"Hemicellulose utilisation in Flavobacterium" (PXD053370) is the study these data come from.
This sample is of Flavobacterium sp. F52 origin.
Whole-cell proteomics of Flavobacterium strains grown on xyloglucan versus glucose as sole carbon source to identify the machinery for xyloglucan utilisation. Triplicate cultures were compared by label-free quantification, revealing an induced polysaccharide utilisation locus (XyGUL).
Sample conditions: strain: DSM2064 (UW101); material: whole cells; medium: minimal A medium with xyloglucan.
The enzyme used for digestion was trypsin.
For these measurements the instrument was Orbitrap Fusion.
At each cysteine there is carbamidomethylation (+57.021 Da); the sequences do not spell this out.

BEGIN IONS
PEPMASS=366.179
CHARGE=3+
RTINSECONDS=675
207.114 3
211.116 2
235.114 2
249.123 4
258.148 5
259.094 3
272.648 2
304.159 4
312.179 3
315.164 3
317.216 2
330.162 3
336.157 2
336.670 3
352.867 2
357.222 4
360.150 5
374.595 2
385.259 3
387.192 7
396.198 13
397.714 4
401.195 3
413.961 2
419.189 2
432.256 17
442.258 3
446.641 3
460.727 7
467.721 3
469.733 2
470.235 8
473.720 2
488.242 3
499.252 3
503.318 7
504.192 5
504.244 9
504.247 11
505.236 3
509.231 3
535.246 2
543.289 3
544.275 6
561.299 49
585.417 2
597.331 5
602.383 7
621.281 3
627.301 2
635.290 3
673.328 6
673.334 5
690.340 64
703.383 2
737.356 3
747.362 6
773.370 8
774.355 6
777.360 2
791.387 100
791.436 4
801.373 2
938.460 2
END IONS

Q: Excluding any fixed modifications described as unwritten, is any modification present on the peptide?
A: No reportable modification.

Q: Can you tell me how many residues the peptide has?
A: Length: 9 residues.

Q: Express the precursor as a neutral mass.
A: 1095.515 Da, i.e. (m/z − 1.00728) × 3.

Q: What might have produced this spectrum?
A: ASFTEEKER
Confidence: 99%

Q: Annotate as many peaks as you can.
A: internal FT 249.123, internal EE 259.094, y2 304.159, internal SFT 336.157, y5-H2O^2 336.670, y6-H2O^2 387.192, y6^2 396.198, y3 432.256, y7-H2O^2 460.727, y7^2 469.733, y8-H2O^2 504.244, y4-H2O 543.289, y4-NH3 544.275, y4 561.299, y5 690.340, y6-H2O 773.370, y6-NH3 774.355, y6 791.387, y7 938.460

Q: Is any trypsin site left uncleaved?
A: 1 altogether: after K7.